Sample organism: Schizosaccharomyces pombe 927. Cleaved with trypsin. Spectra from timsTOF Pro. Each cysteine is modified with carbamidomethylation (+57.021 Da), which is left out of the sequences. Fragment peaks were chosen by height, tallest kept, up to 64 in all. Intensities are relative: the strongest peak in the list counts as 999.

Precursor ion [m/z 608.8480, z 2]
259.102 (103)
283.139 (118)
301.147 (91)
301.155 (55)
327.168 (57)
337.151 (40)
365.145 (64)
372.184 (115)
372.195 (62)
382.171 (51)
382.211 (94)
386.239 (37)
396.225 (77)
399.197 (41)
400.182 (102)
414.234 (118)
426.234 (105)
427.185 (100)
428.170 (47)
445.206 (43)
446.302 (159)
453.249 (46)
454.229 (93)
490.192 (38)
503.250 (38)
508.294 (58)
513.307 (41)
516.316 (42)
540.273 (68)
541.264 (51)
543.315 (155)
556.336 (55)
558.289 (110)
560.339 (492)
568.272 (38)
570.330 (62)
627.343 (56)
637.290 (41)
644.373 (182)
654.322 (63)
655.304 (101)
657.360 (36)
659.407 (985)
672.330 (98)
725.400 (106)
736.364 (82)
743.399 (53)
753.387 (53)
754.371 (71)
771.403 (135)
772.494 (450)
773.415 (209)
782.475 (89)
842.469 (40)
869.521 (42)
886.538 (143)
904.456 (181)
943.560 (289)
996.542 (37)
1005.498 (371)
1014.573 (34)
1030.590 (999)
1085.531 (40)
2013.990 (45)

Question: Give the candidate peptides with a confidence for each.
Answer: {"SVSGNIVNSVIK": "very strong, 99%"}

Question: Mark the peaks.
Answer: 446.302 = y4+, 560.339 = y5+ +N, 659.407 = y6+ +V, 772.494 = y7+ +I, 886.538 = y8+ +N, 943.560 = y9+ +G, 1030.590 = y10+ +S, 445.206 = b5+, 558.289 = b6+ +I, 657.360 = b7+ +V, 771.403 = b8+ +N, 543.315 = y5-NH3+, 541.264 = b6-NH3+, 753.387 = b8-H2O+, 754.371 = b8-NH3+, 414.234 = int IVNS
Apparently also in the isolation window: LVTMEQELVR [z=2] - 516.316 = y4+, 644.373 = y5+, 773.415 = y6+, 904.456 = y7+